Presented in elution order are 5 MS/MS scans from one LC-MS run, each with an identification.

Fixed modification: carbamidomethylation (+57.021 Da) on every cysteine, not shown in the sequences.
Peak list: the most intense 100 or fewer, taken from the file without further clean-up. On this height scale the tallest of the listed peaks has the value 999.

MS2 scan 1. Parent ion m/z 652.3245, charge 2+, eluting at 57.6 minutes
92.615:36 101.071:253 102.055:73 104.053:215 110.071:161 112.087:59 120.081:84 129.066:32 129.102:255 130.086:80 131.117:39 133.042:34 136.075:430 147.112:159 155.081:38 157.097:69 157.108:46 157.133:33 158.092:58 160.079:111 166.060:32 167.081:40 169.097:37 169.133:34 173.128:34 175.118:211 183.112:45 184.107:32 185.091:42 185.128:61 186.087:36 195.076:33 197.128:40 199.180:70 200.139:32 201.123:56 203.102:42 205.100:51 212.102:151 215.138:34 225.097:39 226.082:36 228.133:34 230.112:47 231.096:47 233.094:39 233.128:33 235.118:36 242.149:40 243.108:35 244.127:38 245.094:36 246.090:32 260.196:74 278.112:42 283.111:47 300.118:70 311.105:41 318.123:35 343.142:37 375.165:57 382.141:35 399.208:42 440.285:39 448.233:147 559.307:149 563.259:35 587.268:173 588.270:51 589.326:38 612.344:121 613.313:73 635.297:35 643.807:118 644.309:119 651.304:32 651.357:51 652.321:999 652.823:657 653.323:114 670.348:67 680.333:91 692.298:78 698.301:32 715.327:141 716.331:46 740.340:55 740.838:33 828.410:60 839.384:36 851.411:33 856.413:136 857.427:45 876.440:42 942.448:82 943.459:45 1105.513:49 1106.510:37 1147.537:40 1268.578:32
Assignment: RNLLDEDLCR, probability 99%
PTMs: only the fixed ones
Elemental formula: C52H90N18O19S
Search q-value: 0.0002
Order not shown by the fragments: N2-D5, L8-C9
Interpreted peaks: imm E = 102.055 | imm R-NH3 = 112.087 | imm C(cam) = 133.042 | y1-H2O = 157.108 | y1-NH3 = 158.092 | y1 = 175.118 | y2-NH3 = 318.123 | y3 = 448.233 | y4 = 563.259 | b5 = 612.344 | precursor-NH3^2 = 643.807 | precursor-NH3^2 iso1 = 644.309 | precursor^2 = 652.321 | precursor^2 iso1 = 652.823 | precursor^2 iso2 = 653.323 | y5 = 692.298 | b7-NH3 = 839.384 | b7 = 856.413 | y9 = 1147.537
Probable second peptide in the scan: MTQNPNYYNLQGMSHR, 3+, precursor 651.96. Ions: b2 = 233.094 | y3 = 399.208 | y5 = 587.268 | y6 = 715.327 | y7 = 828.410 | y8 = 942.448 | y9 = 1105.513 | y10 = 1268.578

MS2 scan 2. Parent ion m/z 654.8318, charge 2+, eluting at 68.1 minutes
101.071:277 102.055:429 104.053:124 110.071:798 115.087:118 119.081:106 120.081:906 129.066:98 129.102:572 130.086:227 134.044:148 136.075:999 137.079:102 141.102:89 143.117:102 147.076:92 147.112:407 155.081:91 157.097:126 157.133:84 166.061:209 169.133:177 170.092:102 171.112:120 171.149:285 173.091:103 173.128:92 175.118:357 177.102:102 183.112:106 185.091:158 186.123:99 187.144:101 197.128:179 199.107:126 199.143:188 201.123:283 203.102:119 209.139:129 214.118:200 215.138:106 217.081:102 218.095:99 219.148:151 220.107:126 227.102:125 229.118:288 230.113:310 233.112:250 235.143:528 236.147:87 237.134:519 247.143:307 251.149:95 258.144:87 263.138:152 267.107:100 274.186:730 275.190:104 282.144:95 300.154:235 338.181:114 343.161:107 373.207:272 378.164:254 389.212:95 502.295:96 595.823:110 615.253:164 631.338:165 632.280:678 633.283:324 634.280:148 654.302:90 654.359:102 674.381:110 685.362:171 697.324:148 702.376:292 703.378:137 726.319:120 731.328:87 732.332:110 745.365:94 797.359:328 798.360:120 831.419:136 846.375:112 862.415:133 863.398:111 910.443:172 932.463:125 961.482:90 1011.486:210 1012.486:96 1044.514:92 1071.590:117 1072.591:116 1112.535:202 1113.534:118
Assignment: VPTTLAEYCVR, probability 99%
PTMs: only the fixed ones
Elemental formula: C57H93N15O18S
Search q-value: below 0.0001
Order not shown by the fragments: V1-P2, E7-C9
Interpreted peaks: imm E = 102.055 | imm Y = 136.075 | imm Y iso1 = 137.079 | a2 = 169.133 | y1 = 175.118 | b2 = 197.128 | y2 = 274.186 | y2 iso1 = 275.190 | y5 = 726.319 | y6 = 797.359 | y6 iso1 = 798.360 | y7 = 910.443 | y8 = 1011.486 | y8 iso1 = 1012.486 | y9 = 1112.535 | y9 iso1 = 1113.534

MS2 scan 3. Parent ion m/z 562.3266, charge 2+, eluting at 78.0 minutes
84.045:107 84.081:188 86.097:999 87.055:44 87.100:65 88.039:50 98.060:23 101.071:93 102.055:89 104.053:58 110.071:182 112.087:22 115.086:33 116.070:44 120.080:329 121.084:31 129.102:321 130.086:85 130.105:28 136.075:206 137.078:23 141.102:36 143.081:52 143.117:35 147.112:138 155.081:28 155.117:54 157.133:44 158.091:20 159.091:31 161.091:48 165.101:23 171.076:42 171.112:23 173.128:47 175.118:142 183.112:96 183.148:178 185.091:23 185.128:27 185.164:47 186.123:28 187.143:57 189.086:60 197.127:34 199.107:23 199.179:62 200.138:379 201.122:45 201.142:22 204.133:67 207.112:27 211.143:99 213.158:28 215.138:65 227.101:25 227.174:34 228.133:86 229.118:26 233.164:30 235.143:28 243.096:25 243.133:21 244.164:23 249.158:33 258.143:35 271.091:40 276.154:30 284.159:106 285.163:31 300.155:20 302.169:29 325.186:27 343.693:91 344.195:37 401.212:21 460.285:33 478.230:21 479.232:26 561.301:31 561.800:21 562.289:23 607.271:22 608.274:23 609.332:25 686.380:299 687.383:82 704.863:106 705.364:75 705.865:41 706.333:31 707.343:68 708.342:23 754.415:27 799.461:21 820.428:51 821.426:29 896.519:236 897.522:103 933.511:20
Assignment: NLPLPETAIR, probability 98%
PTMs: none
Elemental formula: C50H86N14O15
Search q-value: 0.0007
Order not shown by the fragments: N1-L2, P5-E6, T7-I9
Interpreted peaks: imm E-H2O = 84.045 | imm L/I = 86.097 | a1 = 87.055 | imm L/I iso1 = 87.100 | imm E = 102.055 | imm R-NH3 = 112.087 | y1-NH3 = 158.091 | y1 = 175.118 | a2 = 200.138 | a2 iso1 = 201.142 | b2 = 228.133 | b3 = 325.186 | y6^2 = 343.693 | y6^2 iso1 = 344.195 | y4 = 460.285 | y6 = 686.380 | y6 iso1 = 687.383 | y7 = 799.461 | y8 = 896.519 | y8 iso1 = 897.522

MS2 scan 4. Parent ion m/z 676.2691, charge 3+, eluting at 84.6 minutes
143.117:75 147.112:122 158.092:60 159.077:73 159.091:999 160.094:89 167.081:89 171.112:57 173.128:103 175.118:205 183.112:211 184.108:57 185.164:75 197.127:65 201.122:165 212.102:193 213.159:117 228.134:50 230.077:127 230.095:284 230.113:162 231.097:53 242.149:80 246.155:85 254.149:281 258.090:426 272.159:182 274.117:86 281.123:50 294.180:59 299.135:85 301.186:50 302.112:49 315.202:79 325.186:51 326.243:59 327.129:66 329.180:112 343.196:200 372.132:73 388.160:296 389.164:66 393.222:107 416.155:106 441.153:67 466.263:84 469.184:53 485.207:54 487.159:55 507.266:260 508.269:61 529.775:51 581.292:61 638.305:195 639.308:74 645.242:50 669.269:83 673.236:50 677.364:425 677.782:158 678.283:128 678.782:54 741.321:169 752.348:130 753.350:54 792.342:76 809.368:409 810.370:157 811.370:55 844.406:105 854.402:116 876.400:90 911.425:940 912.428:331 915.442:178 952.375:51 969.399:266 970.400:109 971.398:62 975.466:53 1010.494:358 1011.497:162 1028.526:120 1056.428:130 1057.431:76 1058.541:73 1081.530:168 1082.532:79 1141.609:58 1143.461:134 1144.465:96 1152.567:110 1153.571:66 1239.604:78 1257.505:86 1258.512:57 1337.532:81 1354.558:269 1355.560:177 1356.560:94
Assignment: GGDWPCPNSSCGNMNFAR, probability 99%
PTMs: only the fixed ones
Elemental formula: C82H119N27O28S3
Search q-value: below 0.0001
Order not shown by the fragments: G1-D3, P5-C6
Interpreted peaks: y1-NH3 = 158.092 | imm W = 159.091 | imm W iso1 = 160.094 | y1 = 175.118 | b3 = 230.077 | y2 = 246.155 | int PNS-H2O = 281.123 | int PNS = 299.135 | int CPN = 372.132 | a4 = 388.160 | a4 iso1 = 389.164 | y3 = 393.222 | b4 = 416.155 | int PCPN = 469.184 | y8^2 = 485.207 | y4 = 507.266 | y4 iso1 = 508.269 | y5 = 638.305 | y5 iso1 = 639.308 | a6 = 645.242 | y12-NH3^2 = 669.269 | b6 = 673.236 | y6 = 752.348 | y6 iso1 = 753.350 | y7-NH3 = 792.342 | y7 = 809.368 | y7 iso1 = 810.370 | y7 iso2 = 811.370 | y8-NH3 = 952.375 | y8 = 969.399 | y8 iso1 = 970.400 | y8 iso2 = 971.398 | y9 = 1056.428 | y9 iso1 = 1057.431 | y10 = 1143.461 | y10 iso1 = 1144.465 | y11 = 1257.505 | y11 iso1 = 1258.512 | y12-NH3 = 1337.532 | y12 = 1354.558 | y12 iso1 = 1355.560 | y12 iso2 = 1356.560

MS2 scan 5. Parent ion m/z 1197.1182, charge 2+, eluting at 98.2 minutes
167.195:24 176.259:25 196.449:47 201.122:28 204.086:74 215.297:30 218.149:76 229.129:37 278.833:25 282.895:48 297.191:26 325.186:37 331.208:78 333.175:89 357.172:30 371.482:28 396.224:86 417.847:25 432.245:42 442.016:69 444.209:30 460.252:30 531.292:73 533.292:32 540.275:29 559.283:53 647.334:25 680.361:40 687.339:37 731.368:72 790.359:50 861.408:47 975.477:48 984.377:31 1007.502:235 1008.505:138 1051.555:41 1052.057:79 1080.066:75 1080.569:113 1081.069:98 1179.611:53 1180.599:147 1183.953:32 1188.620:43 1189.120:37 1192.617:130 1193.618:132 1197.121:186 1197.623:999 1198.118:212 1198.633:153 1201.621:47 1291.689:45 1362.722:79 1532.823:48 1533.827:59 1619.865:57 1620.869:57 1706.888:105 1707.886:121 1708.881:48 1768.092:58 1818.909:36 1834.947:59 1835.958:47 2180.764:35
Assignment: AYGPGLQSSGLAVGKPTEFTVDAK, probability 99%
PTMs: none
Elemental formula: C107H169N27O35
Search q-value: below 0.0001
Order not shown by the fragments: A1-Y2, P4-L6, G10-L11, G14-K15, P16-E18, A23-K24
Interpreted peaks: y2-NH3 = 201.122 | y2 = 218.149 | int GPGL = 325.186 | y3 = 333.175 | int PGLQ = 396.224 | y4 = 432.245 | a6 = 531.292 | y5 = 533.292 | b6 = 559.283 | y6 = 680.361 | b7 = 687.339 | b9 = 861.408 | y9 = 1007.502 | y9 iso1 = 1008.505 | y21^2 = 1051.555 | y21^2 iso1 = 1052.057 | y22^2 = 1080.066 | y22^2 iso1 = 1080.569 | y22^2 iso2 = 1081.069 | y11 = 1192.617 | y11 iso1 = 1193.618 | precursor^2 = 1197.121 | b13 = 1201.621 | y12 = 1291.689 | y13 = 1362.722 | y15 = 1532.823 | y15 iso1 = 1533.827 | y16 = 1619.865 | y16 iso1 = 1620.869 | y17 = 1706.888 | y17 iso1 = 1707.886 | y17 iso2 = 1708.881 | y18 = 1834.947 | y18 iso1 = 1835.958

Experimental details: The specimen is from Sparus aurata. Skin mucus diluted, solubilised with DTT/EDTA buffer, cleaned up with a 2D clean-up kit, SP3 preparation, trypsin/LysC digestion; nanoLC C18 (50 cm) on Q Exactive, positive DDA top-10 HCD. Recorded for this sample: material: skin mucus; treatment: hypoxia. The protease here was trypsin. Instrument | Q Exactive.